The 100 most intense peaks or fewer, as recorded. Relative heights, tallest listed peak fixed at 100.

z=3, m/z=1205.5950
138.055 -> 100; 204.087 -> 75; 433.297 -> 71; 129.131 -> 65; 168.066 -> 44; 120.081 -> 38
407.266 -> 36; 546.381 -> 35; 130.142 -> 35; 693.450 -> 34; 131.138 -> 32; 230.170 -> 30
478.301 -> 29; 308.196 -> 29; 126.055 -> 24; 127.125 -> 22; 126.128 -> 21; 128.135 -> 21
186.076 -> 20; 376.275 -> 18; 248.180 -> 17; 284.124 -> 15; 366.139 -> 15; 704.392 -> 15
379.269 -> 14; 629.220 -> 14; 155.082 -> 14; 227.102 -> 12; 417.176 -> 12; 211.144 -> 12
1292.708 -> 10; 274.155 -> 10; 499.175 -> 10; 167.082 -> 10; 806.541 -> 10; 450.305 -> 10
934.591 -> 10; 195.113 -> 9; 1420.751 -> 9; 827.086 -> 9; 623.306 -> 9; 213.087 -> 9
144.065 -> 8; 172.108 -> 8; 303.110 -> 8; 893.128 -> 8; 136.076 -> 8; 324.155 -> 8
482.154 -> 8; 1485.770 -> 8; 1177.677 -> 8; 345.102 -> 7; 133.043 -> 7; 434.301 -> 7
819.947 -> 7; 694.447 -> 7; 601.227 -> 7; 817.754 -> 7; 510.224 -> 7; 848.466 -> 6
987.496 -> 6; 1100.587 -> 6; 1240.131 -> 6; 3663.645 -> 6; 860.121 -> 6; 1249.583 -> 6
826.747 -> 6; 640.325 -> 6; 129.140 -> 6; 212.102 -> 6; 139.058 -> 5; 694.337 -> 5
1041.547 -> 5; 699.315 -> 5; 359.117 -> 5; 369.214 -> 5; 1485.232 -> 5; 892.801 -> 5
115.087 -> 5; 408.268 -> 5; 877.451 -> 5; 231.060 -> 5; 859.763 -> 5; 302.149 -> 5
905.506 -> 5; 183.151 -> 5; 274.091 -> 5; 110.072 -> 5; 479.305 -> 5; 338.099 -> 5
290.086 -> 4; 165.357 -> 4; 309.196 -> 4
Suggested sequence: DDNPGFPPLVAPEPDALC[+57.0215]AAFQDNEQLFLGK[+229.1629]
Confidence in the match: 0.90
Lower-ranked matches: none close
Modifications: carbamidomethylation on C18 and a TMT 6/10/11-plex tag on K31 | Mass error: +0.8 ppm | Intensity explained: 52% | From protein: Albumin (ALB, P49822) | Taxon: Canis lupus | Observed mass: 3613.763 Da
Marked peaks: {"120.081": "F immonium", "126.128": "tag reporter", "127.125": "tag reporter", "128.135": "tag reporter", "129.131": "tag reporter", "129.140": "tag reporter", "130.142": "tag reporter", "131.138": "tag reporter", "133.043": "C(cam) immonium", "230.170": "tag ion", "231.060": "b2", "284.124": "internal PDA", "302.149": "internal PGF", "303.110": "internal C[+57.0215]AA", "308.196": "internal PPL", "309.196": "internal PPL iso1", "324.155": "internal PEP", "345.102": "b3", "359.117": "internal DNE", "376.275": "y1", "407.266": "internal PPLV", "408.268": "internal PPLV iso1", "433.297": "y2", "434.301": "y2 iso1", "478.301": "internal PPLVA", "479.305": "internal PPLVA iso1", "482.154": "b5-NH3", "499.175": "b5", "546.381": "y3", "623.306": "internal PEPDAL", "629.220": "b6-NH3", "693.450": "y4", "694.447": "y4 iso1", "806.541": "y5", "819.947": "y12(2+)", "934.591": "y6", "1177.677": "y8", "1292.708": "y9", "1420.751": "y10"}

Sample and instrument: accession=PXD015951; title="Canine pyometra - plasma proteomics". The sample under study is from Canis lupus familiaris. Lithium-heparin plasma; BCA, reduction (DTT), alkylation (IAA), acetone precipitation, trypsin digestion; TMT sixplex labelling with pooled internal standard at 126; nanoLC C18 50 cm, 120 min gradient; Q Exactive Plus DDA Top8 positive mode, HCD. The sample: material: blood plasma. Protease used: trypsin. Measured on Q Exactive Plus.